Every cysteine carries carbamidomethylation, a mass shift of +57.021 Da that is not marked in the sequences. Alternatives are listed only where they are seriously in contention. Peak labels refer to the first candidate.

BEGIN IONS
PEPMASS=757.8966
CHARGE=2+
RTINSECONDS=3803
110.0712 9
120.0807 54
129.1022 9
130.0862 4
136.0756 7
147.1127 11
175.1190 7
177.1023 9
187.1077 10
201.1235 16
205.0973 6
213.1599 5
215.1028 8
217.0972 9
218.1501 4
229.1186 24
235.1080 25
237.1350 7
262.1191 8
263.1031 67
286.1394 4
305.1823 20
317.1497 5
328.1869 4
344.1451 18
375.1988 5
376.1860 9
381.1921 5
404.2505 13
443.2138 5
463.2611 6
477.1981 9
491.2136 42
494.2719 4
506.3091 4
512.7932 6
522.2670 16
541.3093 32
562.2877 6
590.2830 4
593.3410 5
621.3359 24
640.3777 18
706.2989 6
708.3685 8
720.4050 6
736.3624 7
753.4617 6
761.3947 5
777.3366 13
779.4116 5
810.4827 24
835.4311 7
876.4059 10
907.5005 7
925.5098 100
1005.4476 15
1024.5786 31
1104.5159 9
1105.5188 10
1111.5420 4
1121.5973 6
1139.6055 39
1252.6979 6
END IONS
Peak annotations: 147.1127 y1+ +K; 218.1501 y2+ +A; 305.1823 y3+ +S; 404.2505 y4+ +V; 541.3093 y5+ +H; 640.3777 y6+ +V; 753.4617 y7+ +I; 810.4827 y8+ +G; 925.5098 y9+ +N[Deamidated]; 463.2611 y9++; 1024.5786 y10+ +V; 512.7932 y10++; 1139.6055 y11+ +D; 1252.6979 y12+ +I; 263.1031 b2+ +FD; 376.1860 b3+ +I; 491.2136 b4+ +D; 590.2830 b5+ +V; 1111.5420 b10+; 129.1022 y1-H2O+; 130.0862 y1-NH3+; 201.1235 y2-NH3+; 907.5005 y9-H2O+; 1121.5973 y11-H2O+; 235.1080 a2+; 562.2877 a5+; 187.1077 internal VS; 213.1599 internal IV; 215.1028 internal DV; 229.1186 internal DI; 237.1350 internal VH; 286.1394 internal N[Deamidated]GI; 328.1869 internal IDV; 344.1451 internal DID; 443.2138 internal DIDV; 110.0712 imm. H; 120.0807 imm. F
Assignment: FDIDVN[Deamidated]GIVHVSAK 99%
Elemental formula: C68H107N17O22
Protein's organism: Dehalobacter restrictus
Order taken from the database: F1-D2

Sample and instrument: The sample was sourced from Dehalobacter restrictus. The digesting enzyme was trypsin. Instrument: Orbitrap Exploris 480; fragmentation: HCD.